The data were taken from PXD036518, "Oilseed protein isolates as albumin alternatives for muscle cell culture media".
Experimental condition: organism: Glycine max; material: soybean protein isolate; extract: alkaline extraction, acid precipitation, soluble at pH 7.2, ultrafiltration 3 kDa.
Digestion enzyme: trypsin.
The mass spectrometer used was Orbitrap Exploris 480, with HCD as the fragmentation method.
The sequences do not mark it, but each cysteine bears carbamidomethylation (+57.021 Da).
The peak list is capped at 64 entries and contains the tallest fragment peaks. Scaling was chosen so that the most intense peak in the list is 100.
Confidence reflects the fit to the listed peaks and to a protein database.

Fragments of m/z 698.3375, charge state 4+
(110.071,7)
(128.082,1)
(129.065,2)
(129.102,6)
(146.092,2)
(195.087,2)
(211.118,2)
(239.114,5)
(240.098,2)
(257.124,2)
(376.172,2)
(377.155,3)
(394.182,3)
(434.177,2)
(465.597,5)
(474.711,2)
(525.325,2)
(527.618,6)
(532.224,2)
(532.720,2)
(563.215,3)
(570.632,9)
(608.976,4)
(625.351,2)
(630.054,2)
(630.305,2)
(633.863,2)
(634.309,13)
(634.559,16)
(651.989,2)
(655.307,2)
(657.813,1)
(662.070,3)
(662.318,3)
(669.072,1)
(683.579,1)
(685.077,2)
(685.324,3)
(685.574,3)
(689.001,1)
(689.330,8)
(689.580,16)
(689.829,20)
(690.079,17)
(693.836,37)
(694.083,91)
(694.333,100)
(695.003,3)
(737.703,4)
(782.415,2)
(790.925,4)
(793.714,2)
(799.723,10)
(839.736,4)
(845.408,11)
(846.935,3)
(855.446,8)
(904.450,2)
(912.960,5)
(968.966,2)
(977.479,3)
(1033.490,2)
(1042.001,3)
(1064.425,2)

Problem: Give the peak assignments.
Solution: y4 525.325, y10 2+ 633.863, y11 3+ 465.597, y13 2+ 790.925, y13 3+ 527.618, y14 2+ 855.446, y14 3+ 570.632, y15 2+ 912.960, y15 3+ 608.976, y16 2+ 977.479, y16 3+ 651.989, y17 2+ 1042.001, y17 3+ 695.003, y18 3+ 737.703, y20 3+ 799.723, y21 3+ 845.408, y21 4+ 634.309, b2 257.124, b3 394.182, y10-NH3 2+ 625.351, y13-NH3 2+ 782.415, y14-NH3 2+ 846.935, y15-NH3 2+ 904.450, y16-NH3 2+ 968.966, y17-NH3 2+ 1033.490, b2-H2O 239.114, b2-NH3 240.098, b3-H2O 376.172, b3-NH3 377.155, b4-NH3 434.177, b5-NH3 563.215, b8-H2O 2+ 474.711, b9-NH3 1064.425, b9-H2O 2+ 532.224, b9-NH3 2+ 532.720, precursor-H2O 4+ 693.836, precursor-NH3 4+ 694.083, HG internal 195.087, imm(H) 110.071, y21 4+ iso1 634.559, precursor-NH3 4+ iso1 694.333

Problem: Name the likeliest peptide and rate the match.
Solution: QQHGEKEEDEGEQPRPFPFPRPR - 0.99